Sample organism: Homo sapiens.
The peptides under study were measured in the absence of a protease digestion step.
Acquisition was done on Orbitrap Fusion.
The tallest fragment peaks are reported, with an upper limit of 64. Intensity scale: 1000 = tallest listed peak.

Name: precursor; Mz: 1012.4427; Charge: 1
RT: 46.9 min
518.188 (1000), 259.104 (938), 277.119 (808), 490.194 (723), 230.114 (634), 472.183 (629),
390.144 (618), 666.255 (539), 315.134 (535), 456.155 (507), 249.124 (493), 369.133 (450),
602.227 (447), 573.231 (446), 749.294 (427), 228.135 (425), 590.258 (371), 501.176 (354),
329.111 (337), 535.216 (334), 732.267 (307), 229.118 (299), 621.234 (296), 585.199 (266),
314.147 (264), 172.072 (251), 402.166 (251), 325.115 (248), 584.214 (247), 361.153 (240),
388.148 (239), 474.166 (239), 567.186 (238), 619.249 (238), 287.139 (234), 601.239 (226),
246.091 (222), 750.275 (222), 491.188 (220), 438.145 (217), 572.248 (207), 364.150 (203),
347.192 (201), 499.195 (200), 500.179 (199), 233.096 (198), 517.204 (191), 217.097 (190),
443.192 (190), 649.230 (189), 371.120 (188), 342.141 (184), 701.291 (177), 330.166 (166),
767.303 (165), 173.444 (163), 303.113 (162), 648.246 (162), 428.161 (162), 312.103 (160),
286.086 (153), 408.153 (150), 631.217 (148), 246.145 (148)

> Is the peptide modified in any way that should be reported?
No, none to report.

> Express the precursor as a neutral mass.
1011.435 Da, calculated as (m/z − 1.00728) × 1.

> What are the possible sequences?
FESGNMTQV
Confidence in the match: 0.99

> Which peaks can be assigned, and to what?
y2 246.145
y3 347.192
b2 277.119
b3 364.150
b5 535.216
b6 666.255
b7 767.303
y2-H2O 228.135
b5-H2O 517.204
b5-NH3 518.188
b6-H2O 648.246
b6-NH3 649.230
b7-H2O 749.294
b7-NH3 750.275
a2 249.124
internal-SGN 259.104
internal-GNM 303.113
internal-MTQ 361.153
internal-ESGN 388.148
internal-SGNM 390.144

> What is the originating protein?
Calponin-2 (CNN2, Q99439), residues 112 to 120.

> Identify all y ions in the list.
y2 and y3.

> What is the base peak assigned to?
The peak at m/z 518.188 is assigned to b5-NH3, which represents the first 5 residues (FESGN), charge 1+ after loss of ammonia.

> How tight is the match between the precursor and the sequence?
Using the theoretical m/z of 1012.4404, one obtains an error of +2.2 ppm.